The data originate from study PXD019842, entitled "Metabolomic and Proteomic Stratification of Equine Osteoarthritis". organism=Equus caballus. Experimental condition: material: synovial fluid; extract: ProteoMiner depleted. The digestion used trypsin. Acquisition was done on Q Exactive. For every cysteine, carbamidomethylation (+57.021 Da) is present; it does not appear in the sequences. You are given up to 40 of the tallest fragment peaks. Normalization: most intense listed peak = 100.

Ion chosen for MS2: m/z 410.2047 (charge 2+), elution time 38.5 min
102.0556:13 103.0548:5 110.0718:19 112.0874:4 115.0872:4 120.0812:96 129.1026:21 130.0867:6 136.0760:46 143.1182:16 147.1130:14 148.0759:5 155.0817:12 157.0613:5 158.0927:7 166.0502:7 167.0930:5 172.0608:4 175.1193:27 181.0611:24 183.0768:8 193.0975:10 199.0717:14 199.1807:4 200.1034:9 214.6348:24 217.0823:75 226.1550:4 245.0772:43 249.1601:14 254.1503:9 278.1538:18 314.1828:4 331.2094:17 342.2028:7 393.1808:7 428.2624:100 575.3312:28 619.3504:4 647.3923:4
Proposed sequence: DEFPGVR [probable]
Modifications: none
Formula: C36H54N10O12
Calculated mass: 818.3923 Da
Intensity explained: 62%
Bond coverage: 4 of 6
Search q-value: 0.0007
Observed mass: 818.395 Da
Labelled peaks:
- y4, 428.2624
- F immonium, 120.0812
- a2, 217.0823
- b2, 245.0772
- y5, 575.3312
- y1, 175.1193
- y4++, 214.6348
- y3, 331.2094
- E immonium, 102.0556
- int. PG, 155.0817
- int. PGV, 254.1503
- y1-NH3, 158.0927
- y3-NH3, 314.1828
- R-NH3 immonium, 112.0874